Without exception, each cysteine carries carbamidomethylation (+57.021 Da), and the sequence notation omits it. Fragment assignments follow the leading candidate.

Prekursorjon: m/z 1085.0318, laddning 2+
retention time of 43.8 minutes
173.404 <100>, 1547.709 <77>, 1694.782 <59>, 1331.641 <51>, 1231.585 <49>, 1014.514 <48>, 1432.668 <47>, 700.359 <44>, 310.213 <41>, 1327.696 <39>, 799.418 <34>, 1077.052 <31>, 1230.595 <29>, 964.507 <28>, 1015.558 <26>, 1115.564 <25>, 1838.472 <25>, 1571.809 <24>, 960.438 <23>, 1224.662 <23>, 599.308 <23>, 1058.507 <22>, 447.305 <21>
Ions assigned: 599.308: y5, 700.359: y6 +T, 799.418: y7 +V, 1014.514: y10 +GSA, 1115.564: y11 +T, 1230.595: y12 +D, 1331.641: y13 +T, 1432.668: y14 +T, 1547.709: y15 +D, 1694.782: y16 +F, 310.213: b3-H2O
Matches:
- LTLFFDTTDTGSAVTTYTSK	99%
Chemical formula: C97H149N21O35; Calculated monoisotopic mass: 2168.0525 Da; Precursor error: -1.6 ppm; Backbone bonds with an ion: 10 of 19; Protein's organism: Ferrimicrobium acidiphilum; Order not fixed by the main ion series: L1-F4, G11-A13, T16-K20

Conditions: Organism: Ferrimicrobium acidiphilum DSM 19497. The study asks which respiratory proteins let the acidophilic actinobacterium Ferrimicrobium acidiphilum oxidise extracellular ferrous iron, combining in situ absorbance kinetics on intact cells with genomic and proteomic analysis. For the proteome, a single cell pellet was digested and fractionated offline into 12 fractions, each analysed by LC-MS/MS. Proteins were subjected to digestion with trypsin. Which instrument and fragmentation? Orbitrap Fusion and HCD.